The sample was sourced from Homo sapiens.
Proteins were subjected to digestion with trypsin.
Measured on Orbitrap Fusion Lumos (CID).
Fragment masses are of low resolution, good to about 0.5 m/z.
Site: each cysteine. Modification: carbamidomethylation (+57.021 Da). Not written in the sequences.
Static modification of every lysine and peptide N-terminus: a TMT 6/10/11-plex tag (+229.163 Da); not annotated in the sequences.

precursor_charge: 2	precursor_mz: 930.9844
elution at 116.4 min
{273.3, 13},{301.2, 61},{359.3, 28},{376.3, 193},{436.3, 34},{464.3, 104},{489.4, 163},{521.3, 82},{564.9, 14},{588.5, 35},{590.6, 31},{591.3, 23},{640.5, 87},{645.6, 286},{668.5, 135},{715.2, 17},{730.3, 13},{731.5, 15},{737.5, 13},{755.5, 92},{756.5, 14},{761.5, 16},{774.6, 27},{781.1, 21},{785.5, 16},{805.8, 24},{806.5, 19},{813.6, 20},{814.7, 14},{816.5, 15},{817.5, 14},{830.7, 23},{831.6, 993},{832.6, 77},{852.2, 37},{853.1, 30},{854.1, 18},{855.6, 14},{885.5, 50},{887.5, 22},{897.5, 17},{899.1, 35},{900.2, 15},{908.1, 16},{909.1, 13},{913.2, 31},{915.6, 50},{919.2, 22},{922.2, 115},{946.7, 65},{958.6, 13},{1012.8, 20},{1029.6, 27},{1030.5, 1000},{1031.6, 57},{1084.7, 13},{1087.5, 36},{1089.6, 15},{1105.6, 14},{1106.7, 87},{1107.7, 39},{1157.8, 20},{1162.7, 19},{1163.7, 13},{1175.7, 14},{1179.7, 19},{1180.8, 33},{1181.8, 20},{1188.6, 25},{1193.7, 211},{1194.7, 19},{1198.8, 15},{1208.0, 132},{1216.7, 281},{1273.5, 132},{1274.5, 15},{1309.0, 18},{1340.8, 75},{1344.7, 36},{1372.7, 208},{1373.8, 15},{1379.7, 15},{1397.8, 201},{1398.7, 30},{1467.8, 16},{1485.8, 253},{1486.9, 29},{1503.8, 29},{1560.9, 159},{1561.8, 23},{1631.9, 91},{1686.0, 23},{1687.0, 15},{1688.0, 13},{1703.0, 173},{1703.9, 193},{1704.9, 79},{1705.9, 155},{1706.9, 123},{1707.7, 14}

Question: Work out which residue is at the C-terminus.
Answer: Lysine (K)

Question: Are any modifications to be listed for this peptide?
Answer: The answer is no.

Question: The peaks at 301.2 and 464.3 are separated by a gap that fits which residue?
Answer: The residue mass of tyrosine (Y) is 163.1, which matches the gap of 163.1.

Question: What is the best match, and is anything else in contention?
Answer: AYGFSCDGEGVLK (0.99)

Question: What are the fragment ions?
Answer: y1 at 376.3 | y2 at 489.4 | y3 at 588.5 | y4 at 645.6 | y5 at 774.6 | y6 at 831.6 | y7 at 946.7 | y8 at 1106.7 | y9 at 1193.7 | y10 at 1340.8 | y11 at 1397.8 | y12 at 1560.9 | y12 2+ at 781.1 | b1 at 301.2 | b2 at 464.3 | b3 at 521.3 | b4 at 668.5 | b5 at 755.5 | b6 at 915.6 | b7 at 1030.5 | b8 at 1087.5 | b9 at 1216.7 | b10 at 1273.5 | b11 at 1372.7 | b12 at 1485.8 | y1-NH3 at 359.3 | y6-H2O at 813.6 | a2 at 436.3 | a4 at 640.5 | a6 at 887.5 | a9 at 1188.6 | a11 at 1344.7 | parent-H2O 2+ at 922.2 | y6 iso1 at 832.6 | b7 iso1 at 1031.6 | y8 iso1 at 1107.7 | y9 iso1 at 1194.7 | b10 iso1 at 1274.5 | b11 iso1 at 1373.8 | y11 iso1 at 1398.7 | b12 iso1 at 1486.9 | y12 iso1 at 1561.8

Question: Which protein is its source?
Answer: Protein C10 (C12orf57, Q99622), residues 68 to 80.